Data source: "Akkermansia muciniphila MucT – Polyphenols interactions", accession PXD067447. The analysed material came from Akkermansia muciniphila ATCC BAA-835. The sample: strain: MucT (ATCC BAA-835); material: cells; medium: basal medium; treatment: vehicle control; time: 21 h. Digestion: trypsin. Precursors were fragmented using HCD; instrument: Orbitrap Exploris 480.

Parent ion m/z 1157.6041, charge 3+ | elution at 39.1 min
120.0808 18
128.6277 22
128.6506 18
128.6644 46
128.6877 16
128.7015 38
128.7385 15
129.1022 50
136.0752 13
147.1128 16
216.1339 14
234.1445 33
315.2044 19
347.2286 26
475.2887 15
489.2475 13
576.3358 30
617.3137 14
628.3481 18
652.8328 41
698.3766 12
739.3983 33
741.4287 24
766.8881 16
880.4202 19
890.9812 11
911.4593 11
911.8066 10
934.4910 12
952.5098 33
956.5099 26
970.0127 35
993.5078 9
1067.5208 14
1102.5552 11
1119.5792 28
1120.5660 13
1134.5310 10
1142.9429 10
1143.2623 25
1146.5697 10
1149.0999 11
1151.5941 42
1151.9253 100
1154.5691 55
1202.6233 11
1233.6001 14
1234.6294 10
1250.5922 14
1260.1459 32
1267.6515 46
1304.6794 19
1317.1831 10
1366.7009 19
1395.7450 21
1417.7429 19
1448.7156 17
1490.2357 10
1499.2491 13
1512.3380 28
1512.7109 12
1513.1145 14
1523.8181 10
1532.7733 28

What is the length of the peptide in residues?
32 residues.

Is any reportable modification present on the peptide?
No modification to report.

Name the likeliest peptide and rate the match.
TAVRAELSQYNALDASGSLQKISDNVYTQLSK (very high)

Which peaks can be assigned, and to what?
y1-H2O (129.1022), imm Y (136.0752), y1 (147.1128), y2-H2O (216.1339), y2 (234.1445), y3 (347.2286), y4 (475.2887), y5 (576.3358), b11(2+) (617.3137), b6 (628.3481), b12(2+) (652.8328), y12(2+) (698.3766), y6 (739.3983), b7 (741.4287), b14(2+) (766.8881), y16(2+) (890.9812), y17(2+) (934.4910), y8 (952.5098), b9 (956.5099), y18(2+) (970.0127), b21(2+) (1102.5552), b10 (1119.5792), precursor-H2O(3+) (1151.5941), precursor-NH3(3+) (1151.9253), y10 (1154.5691), b23(2+) (1202.6233), b24(2+) (1260.1459), y11 (1267.6515), b26(2+) (1366.7009), y12 (1395.7450), b13 (1417.7429), b28-NH3(2+) (1490.2357), y13 (1523.8181), b14 (1532.7733)